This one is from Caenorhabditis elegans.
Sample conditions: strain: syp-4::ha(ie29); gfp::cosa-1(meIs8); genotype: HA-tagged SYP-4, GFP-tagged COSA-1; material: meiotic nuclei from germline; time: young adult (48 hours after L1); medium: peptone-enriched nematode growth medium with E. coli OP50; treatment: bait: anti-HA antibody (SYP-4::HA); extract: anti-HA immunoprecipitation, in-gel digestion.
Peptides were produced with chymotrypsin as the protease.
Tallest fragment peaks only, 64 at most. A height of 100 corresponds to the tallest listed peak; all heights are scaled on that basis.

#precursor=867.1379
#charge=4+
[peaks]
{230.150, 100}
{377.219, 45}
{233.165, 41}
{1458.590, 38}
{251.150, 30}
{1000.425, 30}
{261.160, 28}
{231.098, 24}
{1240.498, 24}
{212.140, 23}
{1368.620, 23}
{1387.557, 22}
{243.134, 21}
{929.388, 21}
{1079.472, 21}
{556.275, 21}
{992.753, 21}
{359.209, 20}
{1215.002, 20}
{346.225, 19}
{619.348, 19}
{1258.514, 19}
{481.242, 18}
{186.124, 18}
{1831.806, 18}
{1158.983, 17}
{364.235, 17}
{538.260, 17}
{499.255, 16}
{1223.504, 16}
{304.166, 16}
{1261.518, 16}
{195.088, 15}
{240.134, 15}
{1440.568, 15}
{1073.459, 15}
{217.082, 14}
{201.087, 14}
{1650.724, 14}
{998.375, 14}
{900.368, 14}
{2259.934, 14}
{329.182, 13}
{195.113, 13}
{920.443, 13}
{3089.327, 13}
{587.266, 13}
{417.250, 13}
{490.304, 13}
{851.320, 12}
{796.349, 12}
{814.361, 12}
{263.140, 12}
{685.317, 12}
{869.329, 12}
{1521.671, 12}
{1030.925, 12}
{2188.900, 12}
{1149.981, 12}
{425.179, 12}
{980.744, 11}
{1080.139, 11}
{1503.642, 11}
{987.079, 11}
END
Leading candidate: TKFLETN[Deamidated]GKEGAGASEEEKAEEEADEEGHTEL
Conf.: 90%
Not ruled out: nothing close
Molecular formula: C143H221N37O63
Theoretical neutral mass: 3464.5227 Da
Precursor mass error: -0.1 ppm
Bonds covered: 18 of 31
From protein: Protein disulfide-isomerase 2 (pdi-2, Q17770)
Residues: 462-493
Species: Caenorhabditis elegans
Measured neutral mass: 3464.522 Da
Fragment ions: 186.124 (int GK), 195.088 (int GH), 201.087 (int AE), 212.140 (b2-H2O), 217.082 (int TN[Deamidated]), 230.150 (b2), 231.098 (int ET), 233.165 (int FL-CO), 243.134 (y2-H2O), 261.160 (int FL), 329.182 (int EKA), 359.209 (b3-H2O), 377.219 (b3), 425.179 (int EGHT), 481.242 (y4-H2O), 490.304 (b4), 499.255 (y4), 538.260 (y5-H2O), 556.275 (y5), 619.348 (b5), 685.317 (y6), 796.349 (y7-H2O), 814.361 (y7), 929.388 (y8), 992.753 (y28+++), 1000.425 (y9), 1030.925 (y18++), 1079.472 (y30+++), 1149.981 (y22-H2O++), 1158.983 (y22++), 1215.002 (y23-NH3++), 1223.504 (y23++), 1240.498 (y11-H2O), 1258.514 (y11), 1387.557 (y12), 1440.568 (y13-H2O), 1458.590 (y13), 2188.900 (y20), 2259.934 (y21), 3089.327 (y29)